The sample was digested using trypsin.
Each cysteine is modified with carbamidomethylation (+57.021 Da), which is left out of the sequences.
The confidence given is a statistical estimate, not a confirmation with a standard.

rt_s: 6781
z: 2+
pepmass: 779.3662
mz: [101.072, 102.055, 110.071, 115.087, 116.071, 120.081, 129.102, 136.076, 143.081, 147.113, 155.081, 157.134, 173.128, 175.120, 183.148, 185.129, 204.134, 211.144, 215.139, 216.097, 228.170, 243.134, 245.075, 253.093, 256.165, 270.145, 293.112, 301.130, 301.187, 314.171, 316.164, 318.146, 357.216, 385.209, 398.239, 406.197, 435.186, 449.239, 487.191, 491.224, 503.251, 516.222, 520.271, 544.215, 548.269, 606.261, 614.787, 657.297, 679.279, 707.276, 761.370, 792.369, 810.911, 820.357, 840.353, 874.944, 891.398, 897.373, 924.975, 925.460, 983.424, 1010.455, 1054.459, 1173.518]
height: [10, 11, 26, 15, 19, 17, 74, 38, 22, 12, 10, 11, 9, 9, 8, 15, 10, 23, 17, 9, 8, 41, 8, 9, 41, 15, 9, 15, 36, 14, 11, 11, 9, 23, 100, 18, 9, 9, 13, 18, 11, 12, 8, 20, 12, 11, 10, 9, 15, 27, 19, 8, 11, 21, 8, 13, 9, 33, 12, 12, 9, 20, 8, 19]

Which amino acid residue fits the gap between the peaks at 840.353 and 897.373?
The observed gap, 57.020, agrees with the residue mass of glycine (G), 57.021.

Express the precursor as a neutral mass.
The neutral mass is 1556.718 Da, from (m/z − 1.00728) × 2.

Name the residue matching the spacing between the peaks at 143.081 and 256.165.
Spacing 113.084 -> leucine or isoleucine (L/I), residue mass 113.084.

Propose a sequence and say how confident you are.
AALEYLGSFDHYAT
Confidence: confident, 99%

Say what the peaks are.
{"102.06": "y1-H2O", "110.07": "immonium H", "115.09": "a2", "120.08": "immonium F", "136.08": "immonium Y", "143.08": "b2", "228.17": "a3", "256.17": "b3", "314.17": "internal ALE", "357.22": "a4", "385.21": "b4", "406.20": "internal LEY", "487.19": "internal SFDH", "491.22": "y4", "548.27": "b5", "840.35": "y7", "897.37": "y8", "1010.46": "y9", "1173.52": "y10"}

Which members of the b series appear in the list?
b2, b3, b4 and b5.

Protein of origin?
Receptor-type tyrosine-protein phosphatase S (Ptprs, B0V2N1), residues 1894 to 1907; it is shared, with other genes numbering 2.